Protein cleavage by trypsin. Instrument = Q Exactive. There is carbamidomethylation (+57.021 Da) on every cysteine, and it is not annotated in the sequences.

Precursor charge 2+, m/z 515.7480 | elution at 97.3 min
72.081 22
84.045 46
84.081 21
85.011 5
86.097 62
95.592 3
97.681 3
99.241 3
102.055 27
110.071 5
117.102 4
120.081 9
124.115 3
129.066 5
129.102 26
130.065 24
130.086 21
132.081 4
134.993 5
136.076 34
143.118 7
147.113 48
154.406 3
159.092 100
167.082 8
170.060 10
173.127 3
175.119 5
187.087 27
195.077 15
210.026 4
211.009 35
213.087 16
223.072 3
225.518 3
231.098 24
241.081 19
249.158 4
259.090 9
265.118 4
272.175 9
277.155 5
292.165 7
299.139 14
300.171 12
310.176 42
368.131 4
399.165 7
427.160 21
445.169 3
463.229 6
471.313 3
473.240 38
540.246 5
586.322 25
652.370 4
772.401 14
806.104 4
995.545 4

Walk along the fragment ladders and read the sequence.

In neutral form, the 2+ precursor at m/z 515.7480 has a mass of 1029.481 Da.

y ladder as read from the C-terminus, with water plus a proton (19.018) as the base:
y1 147.113: +128.095 = K
y2 310.176: +163.063 = Y
y3 473.240: +163.064 = Y
y4 586.322: +113.082 = L/I
y5 772.401: +186.079 = W
From the end of the y ladder to the whole peptide (MH+): 258.09 = a gap consistent with E + E

Stepping through the b ions from the N-terminus, beginning from a proton (1.007):
b2 259.090: +258.083 = a gap consistent with E + E
b3 445.169: +186.079 = W

Putting the steps together: <gap 258.083>WLYYK. This is not a full sequence. L is written for L/I.

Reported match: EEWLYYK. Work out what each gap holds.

EE accounts for the 258.083 gap (calc. 258.085).
Calculated mass 1029.481 Da; observed 1029.481 Da.

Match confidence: 99%
Peak assignments:
159.092 → W immonium
86.097 → L/I immonium
147.113 → y(1)+
84.045 → E-H2O immonium
310.176 → y(2)+
473.240 → y(3)+
136.076 → Y immonium
102.055 → a(1)+
129.102 → y(1)-H2O+
586.322 → y(4)+
231.098 → a(2)+
84.081 → K-NH3 immonium
130.086 → y(1)-NH3+
427.160 → b(3)-H2O+
241.081 → b(2)-H2O+
772.401 → y(5)+
300.171 → int. WL
272.175 → int. WL-CO
259.090 → b(2)+
292.165 → y(2)-H2O+
540.246 → b(4)-H2O+
277.155 → int. LY
249.158 → int. LY-CO
445.169 → b(3)+